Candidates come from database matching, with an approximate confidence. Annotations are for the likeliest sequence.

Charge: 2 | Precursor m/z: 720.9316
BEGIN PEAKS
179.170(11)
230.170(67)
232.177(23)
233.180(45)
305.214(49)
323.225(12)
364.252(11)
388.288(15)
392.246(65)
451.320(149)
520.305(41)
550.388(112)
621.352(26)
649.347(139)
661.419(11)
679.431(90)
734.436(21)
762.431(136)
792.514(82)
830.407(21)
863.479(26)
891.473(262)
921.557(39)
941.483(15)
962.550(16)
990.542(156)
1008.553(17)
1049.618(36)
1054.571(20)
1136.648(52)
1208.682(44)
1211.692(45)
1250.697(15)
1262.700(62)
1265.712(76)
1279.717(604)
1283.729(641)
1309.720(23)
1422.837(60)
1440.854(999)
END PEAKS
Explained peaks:
| m/z | ion |
|---|---|
| 451.320 | y1 +K[TMTpro] |
| 550.388 | y2 +V |
| 679.431 | y3 +E |
| 792.514 | y4 +L |
| 921.557 | y5 +E |
| 1049.618 | y6 +Q |
| 392.246 | b1 +[TMTpro]-S |
| 520.305 | b2 +Q |
| 649.347 | b3 +E |
| 762.431 | b4 +L |
| 891.473 | b5 +E |
| 990.542 | b6 +V |
| 661.419 | y3-H2O |
| 364.252 | a1 |
| 621.352 | a3 |
| 734.436 | a4 |
| 863.479 | a5 |
| 962.550 | a6 |
| 1440.854 | prec |
| 305.214 | cleaved tag |
Match: [TMTpro]-SQELEVK[TMTpro], 0.99
Modified residues: a TMTpro tag on the N-terminus and a TMTpro tag on K7
Share of listed intensity explained: 57%
Bonds covered: 6 of 6
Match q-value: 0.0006
Order taken from the database: none

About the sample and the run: Biological source: Rattus norvegicus. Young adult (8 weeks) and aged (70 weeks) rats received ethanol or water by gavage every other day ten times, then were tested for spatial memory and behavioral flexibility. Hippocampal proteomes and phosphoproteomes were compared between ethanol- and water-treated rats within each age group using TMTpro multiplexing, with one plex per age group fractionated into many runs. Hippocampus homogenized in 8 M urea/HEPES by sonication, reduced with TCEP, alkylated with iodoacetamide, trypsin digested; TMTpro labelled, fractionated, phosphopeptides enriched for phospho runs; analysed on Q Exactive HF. Recorded for this sample: material: hippocampus; time: aged (70 weeks old at start); tmt mix: ethanol gavage and water gavage rats; fraction: 20. The proteins had been digested by trypsin. These spectra were measured on Q Exactive HF.